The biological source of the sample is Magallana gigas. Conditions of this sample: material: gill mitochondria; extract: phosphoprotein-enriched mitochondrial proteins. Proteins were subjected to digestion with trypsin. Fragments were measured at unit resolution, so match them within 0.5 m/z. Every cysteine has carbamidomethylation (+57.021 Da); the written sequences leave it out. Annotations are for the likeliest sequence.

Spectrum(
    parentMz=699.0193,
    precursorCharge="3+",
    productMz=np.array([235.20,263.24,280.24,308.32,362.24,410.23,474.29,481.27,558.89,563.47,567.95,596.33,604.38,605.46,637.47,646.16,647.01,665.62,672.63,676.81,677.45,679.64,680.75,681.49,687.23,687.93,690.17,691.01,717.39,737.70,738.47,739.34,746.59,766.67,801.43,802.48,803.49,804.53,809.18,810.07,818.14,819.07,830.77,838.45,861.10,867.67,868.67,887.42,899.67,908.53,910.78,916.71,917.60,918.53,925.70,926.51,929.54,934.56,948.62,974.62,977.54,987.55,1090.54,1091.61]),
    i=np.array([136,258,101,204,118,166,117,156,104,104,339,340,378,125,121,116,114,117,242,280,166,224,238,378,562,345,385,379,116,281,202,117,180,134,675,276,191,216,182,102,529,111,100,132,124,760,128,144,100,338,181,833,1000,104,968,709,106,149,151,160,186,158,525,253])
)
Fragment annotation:
* 604.38 = y5
* 717.39 = y6 +L
* 804.53 = y7 +S
* 818.14 = y15^2+
* 867.67 = y16^2+ +V
* 263.24 = b2 +VY
* 362.24 = b3 +V
* 974.62 = b9
* 690.17 = b13^2+
* 746.59 = b14^2+ +L
* 861.10 = b16^2+ +ND
* 910.78 = b17^2+ +V
* 637.47 = b12-18^2+
* 235.20 = a2
* 605.46 = y5 M+1
Leading candidate: VYVVGTAHFSTESLNDVTR (confidence 0.99)
Mods: none | Chemical formula: C92H143N25O31 | Mass error: -1.0 ppm | Intensity explained: 22% | Bonds covered: 9 of 18 | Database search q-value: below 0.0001 | Measured neutral mass: 2094.036 Da | Residues the ladder does not order: V1-Y2, G5-F9, S10-E12, N15-D16, T18-R19